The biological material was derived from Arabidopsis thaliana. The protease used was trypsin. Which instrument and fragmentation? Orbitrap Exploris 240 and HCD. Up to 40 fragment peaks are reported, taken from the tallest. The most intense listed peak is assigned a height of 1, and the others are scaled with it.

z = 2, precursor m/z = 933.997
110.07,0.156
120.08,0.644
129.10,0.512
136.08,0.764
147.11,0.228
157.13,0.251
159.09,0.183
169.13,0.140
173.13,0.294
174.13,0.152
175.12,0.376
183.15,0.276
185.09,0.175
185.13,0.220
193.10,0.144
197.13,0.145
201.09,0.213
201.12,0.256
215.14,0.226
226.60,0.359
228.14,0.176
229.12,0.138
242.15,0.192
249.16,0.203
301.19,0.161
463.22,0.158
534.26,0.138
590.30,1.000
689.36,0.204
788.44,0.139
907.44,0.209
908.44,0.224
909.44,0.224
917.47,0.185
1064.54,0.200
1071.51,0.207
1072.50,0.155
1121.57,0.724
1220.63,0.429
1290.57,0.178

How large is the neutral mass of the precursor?
1865.979 Da; that is (m/z − 1.00728) times 2.

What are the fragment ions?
{"147.11": "y1", "590.30": "y5", "689.36": "y6", "788.44": "y7", "917.47": "y8", "1064.54": "y9", "1121.57": "y10", "1220.63": "y11", "185.13": "b2", "242.15": "b3", "534.26": "b5", "129.10": "y1-H2O", "157.13": "a2", "169.13": "internal VP-CO", "197.13": "internal VP", "201.12": "internal EV-CO", "229.12": "internal EV", "463.22": "internal LGYE", "120.08": "immonium F", "136.08": "immonium Y"}

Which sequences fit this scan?
ALGYEIVGFEVVPC[+57.0215]SVK, 99%

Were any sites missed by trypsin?
There are none.

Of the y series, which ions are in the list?
y1, y5, y6, y7, y8, y9, y10 and y11.

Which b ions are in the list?
b2, b3 and b5.

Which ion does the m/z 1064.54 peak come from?
The identity of the m/z 1064.54 peak is y9: the last 9 residues (FEVVPCSVK), charge 1+.